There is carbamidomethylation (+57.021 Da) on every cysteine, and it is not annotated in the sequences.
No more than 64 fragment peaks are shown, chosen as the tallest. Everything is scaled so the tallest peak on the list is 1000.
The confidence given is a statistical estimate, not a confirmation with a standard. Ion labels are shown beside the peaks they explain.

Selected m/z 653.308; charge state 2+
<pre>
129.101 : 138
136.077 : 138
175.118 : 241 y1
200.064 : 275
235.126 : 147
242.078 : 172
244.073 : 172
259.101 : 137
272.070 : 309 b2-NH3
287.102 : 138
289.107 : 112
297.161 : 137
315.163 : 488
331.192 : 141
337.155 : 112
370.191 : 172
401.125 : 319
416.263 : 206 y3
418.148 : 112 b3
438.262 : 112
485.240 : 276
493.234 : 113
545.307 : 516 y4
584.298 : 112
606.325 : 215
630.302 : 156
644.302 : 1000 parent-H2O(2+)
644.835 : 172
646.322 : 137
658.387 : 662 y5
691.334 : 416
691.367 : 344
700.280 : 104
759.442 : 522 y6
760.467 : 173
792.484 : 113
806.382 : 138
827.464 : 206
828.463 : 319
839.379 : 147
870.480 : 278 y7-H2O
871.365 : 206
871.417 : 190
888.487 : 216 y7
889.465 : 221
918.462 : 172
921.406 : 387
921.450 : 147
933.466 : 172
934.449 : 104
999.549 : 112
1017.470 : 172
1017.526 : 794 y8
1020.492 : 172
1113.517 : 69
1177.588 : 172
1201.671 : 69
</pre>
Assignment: QCEETIEQLR
Assignment confidence: 0.99
Not ruled out: n/a
PTMs: only the fixed ones; Elemental formula: C52H88N16O21S; Monoisotopic mass: 1304.6031 Da; Backbone bonds with an ion: 7 of 9; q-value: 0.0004; Species: Homo sapiens

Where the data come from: Sample source (organism): Homo sapiens. Tryptic peptides from 4 µg cell lysate, injected onto 2 m monolithic silica C18 capillary column (100 µm i.d.), 8 h gradient at 500 nL/min, TripleTOF 5600. The sample: material: induced pluripotent stem cells; strain: 32R1-P32. The protease here was trypsin. The instrument used was TripleTOF 5600.